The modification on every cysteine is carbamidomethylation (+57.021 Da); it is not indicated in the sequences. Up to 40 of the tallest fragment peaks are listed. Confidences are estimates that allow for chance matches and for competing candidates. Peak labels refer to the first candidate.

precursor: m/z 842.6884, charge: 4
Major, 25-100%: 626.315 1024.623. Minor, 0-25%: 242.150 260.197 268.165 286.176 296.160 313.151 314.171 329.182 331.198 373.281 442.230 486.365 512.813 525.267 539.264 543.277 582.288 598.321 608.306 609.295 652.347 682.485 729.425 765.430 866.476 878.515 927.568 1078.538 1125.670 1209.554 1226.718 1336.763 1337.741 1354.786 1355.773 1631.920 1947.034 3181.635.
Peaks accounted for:
y6 729.425
y7 866.476
y17 1947.034
y28 3181.635
b11 1209.554
Putative peptide: SVSEVTGRFDMIVTVSAHTLEELHNVVIER
Reliability: 0.60

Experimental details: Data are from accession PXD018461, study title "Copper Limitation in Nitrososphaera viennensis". The specimen is from Nitrososphaera viennensis EN76. The study examines how the soil ammonia-oxidizing archaeon Nitrososphaera viennensis responds to copper limitation induced by the chelator TETA. Transcriptomics compared copper-limited and copper-replete cultures. Proteomics covered only two copper-limited cultures harvested on day 13, with no control proteomes. Recorded for this sample: strain: EN76; material: cells; treatment: copper limitation (TETA chelator); time: 13 days; extract: TRIzol protein extract. Digestion of the proteins employed trypsin. Acquisition was done on Q Exactive Plus. Multiply charged fragments may be listed at their singly charged m/z, since the data were charge-deconvoluted.